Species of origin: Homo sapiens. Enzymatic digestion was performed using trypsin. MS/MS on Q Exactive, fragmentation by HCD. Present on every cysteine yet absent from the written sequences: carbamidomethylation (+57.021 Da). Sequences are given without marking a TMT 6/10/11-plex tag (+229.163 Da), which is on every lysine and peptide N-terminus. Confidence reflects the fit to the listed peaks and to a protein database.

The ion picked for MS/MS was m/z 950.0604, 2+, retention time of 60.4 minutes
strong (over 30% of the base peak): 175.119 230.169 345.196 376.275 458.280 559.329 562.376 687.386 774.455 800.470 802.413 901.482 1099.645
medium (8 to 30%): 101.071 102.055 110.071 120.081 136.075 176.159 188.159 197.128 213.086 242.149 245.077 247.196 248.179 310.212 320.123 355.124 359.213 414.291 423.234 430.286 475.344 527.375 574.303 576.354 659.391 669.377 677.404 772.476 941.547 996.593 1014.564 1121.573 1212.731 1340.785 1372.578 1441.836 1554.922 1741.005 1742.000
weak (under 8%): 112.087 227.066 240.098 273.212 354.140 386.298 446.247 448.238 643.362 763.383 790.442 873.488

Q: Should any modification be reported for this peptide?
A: None.

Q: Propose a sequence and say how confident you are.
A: {"DLTQLPVITSNTIVR": "secure, 99%"}

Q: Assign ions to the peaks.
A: 101.071 -> imm(Q), 112.087 -> imm(R-17), 175.119 -> y(1), 230.169 -> cleaved tag, 310.212 -> int LPV, 345.196 -> b(1), 430.286 -> a(2), 458.280 -> b(2), 559.329 -> b(3), 659.391 -> a(4), 669.377 -> b(4)-18, 687.386 -> b(4), 772.476 -> a(5), 790.442 -> y(7), 800.470 -> b(5), 941.547 -> parent-17(2+), 996.593 -> b(7), 1099.645 -> y(10), 1212.731 -> y(11), 1340.785 -> y(12), 1441.836 -> y(13), 1554.922 -> y(14)

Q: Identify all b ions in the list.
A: b1, b2, b3, b4, b5 and b7.

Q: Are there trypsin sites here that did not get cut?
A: None.